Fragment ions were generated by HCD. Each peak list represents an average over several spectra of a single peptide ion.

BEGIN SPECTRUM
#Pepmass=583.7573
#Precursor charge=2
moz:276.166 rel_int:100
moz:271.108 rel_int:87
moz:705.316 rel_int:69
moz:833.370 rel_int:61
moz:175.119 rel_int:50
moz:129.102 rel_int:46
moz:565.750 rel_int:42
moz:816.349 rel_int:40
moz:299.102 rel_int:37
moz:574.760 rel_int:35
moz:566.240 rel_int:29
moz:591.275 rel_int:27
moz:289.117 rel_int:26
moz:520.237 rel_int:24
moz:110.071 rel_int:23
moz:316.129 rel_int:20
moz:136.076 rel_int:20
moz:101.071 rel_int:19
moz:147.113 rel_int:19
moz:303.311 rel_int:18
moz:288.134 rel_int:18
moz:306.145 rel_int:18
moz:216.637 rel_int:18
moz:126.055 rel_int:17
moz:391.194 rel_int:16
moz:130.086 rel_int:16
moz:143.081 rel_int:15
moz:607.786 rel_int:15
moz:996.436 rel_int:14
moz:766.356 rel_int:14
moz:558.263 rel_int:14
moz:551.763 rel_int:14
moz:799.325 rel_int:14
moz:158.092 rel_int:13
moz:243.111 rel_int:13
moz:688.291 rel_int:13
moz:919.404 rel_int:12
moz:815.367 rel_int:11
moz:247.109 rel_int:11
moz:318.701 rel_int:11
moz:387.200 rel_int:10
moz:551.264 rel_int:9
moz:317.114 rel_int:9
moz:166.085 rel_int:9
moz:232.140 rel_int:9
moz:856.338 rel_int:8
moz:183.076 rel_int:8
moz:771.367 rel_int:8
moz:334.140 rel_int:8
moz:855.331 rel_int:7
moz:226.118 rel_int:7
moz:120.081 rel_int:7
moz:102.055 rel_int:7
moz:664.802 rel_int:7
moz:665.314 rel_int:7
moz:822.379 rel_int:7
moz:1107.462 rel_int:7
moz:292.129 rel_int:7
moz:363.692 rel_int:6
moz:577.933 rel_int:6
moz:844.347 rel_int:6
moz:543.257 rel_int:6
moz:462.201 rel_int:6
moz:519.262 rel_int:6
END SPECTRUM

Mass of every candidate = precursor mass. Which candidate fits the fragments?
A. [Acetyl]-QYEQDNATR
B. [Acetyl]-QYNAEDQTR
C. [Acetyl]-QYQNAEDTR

Answer: C

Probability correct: 99%
Ion assignments: 276.166 (y2), 705.316 (y6), 833.370 (y7), 175.119 (y1), 816.349 (y7-17), 591.275 (y5), 520.237 (y4), 316.129 (b2-18), 136.076 (immonium Y), 101.071 (immonium Q), 306.145 (a2), 391.194 (y3), 143.081 (a1), 996.436 (y8), 158.092 (y1-17), 243.111 (int. QN), 688.291 (y6-17), 815.367 (y7-18), 317.114 (b2-17), 334.140 (b2), 102.055 (immonium E), 292.129 (int. YQ), 462.201 (b3)